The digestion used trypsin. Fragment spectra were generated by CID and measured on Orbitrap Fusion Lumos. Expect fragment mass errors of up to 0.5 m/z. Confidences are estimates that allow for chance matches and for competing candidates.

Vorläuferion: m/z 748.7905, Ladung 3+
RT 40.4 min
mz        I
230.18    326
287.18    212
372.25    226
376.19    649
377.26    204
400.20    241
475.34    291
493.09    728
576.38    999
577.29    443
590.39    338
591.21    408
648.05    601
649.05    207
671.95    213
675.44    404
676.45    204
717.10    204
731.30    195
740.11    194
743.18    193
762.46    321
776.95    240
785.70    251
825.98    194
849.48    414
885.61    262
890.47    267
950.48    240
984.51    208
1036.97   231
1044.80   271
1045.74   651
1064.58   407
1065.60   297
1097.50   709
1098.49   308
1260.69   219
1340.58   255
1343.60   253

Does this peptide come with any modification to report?
Yes. On the peptide: a TMT 6/10/11-plex tag on the N-terminus, a TMT 6/10/11-plex tag on K3 and a TMT 6/10/11-plex tag on K15.

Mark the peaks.
376.19 is y1 +K[TMT6plex] | 475.34 is y2 +V | 576.38 is y3 +T | 675.44 is y4 +V | 762.46 is y5 +S | 849.48 is y6 +S | 950.48 is y7 +T | 1064.58 is y8 +N | 1260.69 is y10 +PV | 984.51 is b5 | 493.09 is b5++ | 591.21 is b7++ +PV | 648.05 is b8++ +N | 785.70 is b11++ +TSS | 885.61 is b13++ +VT | 825.98 is b12-H2O++ | 776.95 is b11-NH3++ or b11-H2O++ | 377.26 is y1 isotope | 577.29 is y3 isotope | 676.45 is y4 isotope | 1065.60 is y8 isotope

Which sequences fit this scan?
[TMT6plex]-ATK[TMT6plex]PQPVNTSSVTVK[TMT6plex] - 0.99